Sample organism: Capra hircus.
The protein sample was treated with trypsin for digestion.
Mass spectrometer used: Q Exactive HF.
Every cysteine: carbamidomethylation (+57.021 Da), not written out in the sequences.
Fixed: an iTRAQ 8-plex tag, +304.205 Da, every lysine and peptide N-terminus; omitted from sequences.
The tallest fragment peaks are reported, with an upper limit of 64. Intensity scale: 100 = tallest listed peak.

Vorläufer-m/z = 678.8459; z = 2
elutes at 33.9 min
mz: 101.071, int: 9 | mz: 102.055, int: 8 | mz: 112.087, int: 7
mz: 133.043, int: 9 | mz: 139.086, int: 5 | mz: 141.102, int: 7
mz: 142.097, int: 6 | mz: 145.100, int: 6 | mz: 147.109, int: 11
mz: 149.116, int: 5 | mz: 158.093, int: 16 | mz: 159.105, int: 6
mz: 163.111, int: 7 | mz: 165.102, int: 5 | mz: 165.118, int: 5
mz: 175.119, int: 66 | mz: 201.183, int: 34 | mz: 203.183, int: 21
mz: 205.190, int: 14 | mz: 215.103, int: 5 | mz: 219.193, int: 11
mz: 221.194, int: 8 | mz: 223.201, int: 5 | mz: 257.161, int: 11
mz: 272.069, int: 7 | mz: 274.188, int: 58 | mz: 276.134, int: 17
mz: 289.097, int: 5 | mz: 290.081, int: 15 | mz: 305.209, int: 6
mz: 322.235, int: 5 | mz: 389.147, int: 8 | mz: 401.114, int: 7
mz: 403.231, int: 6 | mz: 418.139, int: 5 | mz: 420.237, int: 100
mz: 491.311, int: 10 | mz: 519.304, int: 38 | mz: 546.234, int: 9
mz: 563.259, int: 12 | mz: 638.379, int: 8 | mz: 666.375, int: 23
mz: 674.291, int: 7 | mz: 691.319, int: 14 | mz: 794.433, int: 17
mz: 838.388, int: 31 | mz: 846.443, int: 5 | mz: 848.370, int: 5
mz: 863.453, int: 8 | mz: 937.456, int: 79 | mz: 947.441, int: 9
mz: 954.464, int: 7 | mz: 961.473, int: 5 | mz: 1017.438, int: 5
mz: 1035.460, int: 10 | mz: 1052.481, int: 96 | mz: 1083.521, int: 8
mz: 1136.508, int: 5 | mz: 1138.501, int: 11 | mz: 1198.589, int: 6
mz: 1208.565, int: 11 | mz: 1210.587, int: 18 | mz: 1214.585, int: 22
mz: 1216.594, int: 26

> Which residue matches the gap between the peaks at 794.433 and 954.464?
Between the peaks lies a gap of 160.031, matching cysteine (C) with carbamidomethylation, for which the residue mass is 160.031.

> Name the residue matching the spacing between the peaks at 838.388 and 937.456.
The two peaks differ by 99.068; this matches valine (V), residue mass 99.068.

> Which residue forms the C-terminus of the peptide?
It is arginine (R).

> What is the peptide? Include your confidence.
DVFQCEVR, 99%

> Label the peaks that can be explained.
imm. Q 101.07, imm. E 102.06, imm. R-17 112.09, imm. C(cam) 133.04, y1-17 158.09, y1 175.12, y2-17 257.16, internal-CE-18 272.07, y2 274.19, internal-FQ 276.13, internal-QC 289.10, internal-CE 290.08, internal-CEV 389.15, y3 403.23, internal-QCE 418.14, b1 420.24, a2 491.31, b2 519.30, y4-17 546.23, y4 563.26, a3 638.38, b3 666.38, y5-17 674.29, y5 691.32, b4 794.43, y6 838.39, y7 937.46, b5 954.46